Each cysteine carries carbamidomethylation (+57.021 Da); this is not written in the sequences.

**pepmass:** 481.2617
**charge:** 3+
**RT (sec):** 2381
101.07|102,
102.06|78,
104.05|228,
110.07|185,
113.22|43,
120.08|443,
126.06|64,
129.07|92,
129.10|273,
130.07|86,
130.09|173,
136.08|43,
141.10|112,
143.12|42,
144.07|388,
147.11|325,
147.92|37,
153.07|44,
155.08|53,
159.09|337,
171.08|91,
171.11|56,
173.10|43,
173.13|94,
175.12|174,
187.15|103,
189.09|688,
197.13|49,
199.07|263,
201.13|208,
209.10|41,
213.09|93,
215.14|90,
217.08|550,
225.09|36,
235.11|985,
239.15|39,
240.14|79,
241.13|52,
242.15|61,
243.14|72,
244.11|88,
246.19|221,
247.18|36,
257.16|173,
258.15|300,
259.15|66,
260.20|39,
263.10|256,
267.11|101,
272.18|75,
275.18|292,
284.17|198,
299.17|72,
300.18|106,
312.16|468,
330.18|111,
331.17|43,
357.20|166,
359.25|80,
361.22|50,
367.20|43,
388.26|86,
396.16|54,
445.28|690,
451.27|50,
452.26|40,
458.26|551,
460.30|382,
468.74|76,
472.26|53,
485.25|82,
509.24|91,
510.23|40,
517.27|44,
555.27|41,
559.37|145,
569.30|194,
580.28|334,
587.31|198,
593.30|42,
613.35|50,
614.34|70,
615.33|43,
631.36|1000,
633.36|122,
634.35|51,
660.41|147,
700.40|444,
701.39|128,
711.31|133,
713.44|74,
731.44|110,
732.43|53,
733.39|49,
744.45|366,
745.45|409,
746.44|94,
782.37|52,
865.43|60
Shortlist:
1) HEEIAMATVTALR 99%
Modifications: none
Precursor mass error: +16.5 ppm
Intensity explained: 17%
Bond coverage: 9 of 12
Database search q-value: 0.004
Protein: Fructose-bisphosphate aldolase A (ALDOA, P04075)
Residues: 246-258
Organism: Homo sapiens
Measured neutral mass: 1440.763 Da
Residues whose order the peaks leave open: H1-E2, E3-I4, A11-L12
Matched peaks:
imm. E 102.06
imm. M 104.05
imm. H 110.07
y1 175.12
b2 267.11
y3 359.25
y9-18(2+) 458.26
y4 460.30
b4 509.24
y5 559.37
b5 580.28
y6 660.41
b6 711.31
y7-18 713.44
y7 731.44
b7 782.37

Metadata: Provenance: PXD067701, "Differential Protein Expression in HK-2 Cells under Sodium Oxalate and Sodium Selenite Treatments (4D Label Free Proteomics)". The sample was prepared from Homo sapiens. The sample: strain: HK-2; material: cells; treatment: sodium oxalate. Peptides were produced with trypsin as the protease. Instrument: Q Exactive; fragmentation: HCD.